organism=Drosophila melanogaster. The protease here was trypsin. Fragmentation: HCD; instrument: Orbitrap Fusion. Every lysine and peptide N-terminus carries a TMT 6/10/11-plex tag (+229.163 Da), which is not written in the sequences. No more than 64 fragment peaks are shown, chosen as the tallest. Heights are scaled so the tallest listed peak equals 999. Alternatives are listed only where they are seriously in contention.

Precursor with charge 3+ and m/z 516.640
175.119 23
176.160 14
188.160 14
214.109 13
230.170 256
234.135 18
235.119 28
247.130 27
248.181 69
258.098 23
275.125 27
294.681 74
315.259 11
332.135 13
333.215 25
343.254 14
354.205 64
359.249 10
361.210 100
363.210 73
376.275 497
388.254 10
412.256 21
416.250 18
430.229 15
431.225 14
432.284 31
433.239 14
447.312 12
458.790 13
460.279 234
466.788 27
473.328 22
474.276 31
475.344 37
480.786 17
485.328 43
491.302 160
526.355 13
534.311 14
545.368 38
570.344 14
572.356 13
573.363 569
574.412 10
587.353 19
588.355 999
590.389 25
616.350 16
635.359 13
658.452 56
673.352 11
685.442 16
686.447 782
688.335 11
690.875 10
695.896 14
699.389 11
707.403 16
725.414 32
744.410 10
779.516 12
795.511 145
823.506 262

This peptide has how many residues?
Peptide length = 9 residues.

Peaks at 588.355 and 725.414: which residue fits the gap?
Gap of 137.059 observed, consistent with residue mass 137.059 for histidine (H).

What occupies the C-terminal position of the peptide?
Lysine (K).

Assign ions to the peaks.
{"y1 +K": 376.28, "y2 +D": 491.30, "y3 +P": 588.36, "y3^2": 294.68, "y4 +H": 725.41, "y4^2": 363.21, "b1 +M": 361.21, "b2 +V": 460.28, "b3 +L": 573.36, "b4 +L": 686.45, "b5 +H": 823.51, "b5^2": 412.26, "b6^2 +H": 480.79, "y1-17": 359.25, "y2-17": 474.28, "y3-18": 570.34, "y4-18": 707.40, "y4-18^2": 354.21, "a1": 333.22, "a2": 432.28, "a3": 545.37, "a4": 658.45, "a5": 795.51, "int. HP": 235.12, "int. HH-28": 247.13, "int. HH": 275.13, "cleaved tag": 230.17}

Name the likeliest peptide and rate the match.
MVLLHHPDK
Estimated confidence: 0.90

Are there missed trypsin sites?
Count: 0.

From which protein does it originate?
LD23875p (Dmel\CG10565, Q9VP77), residues 102 to 110.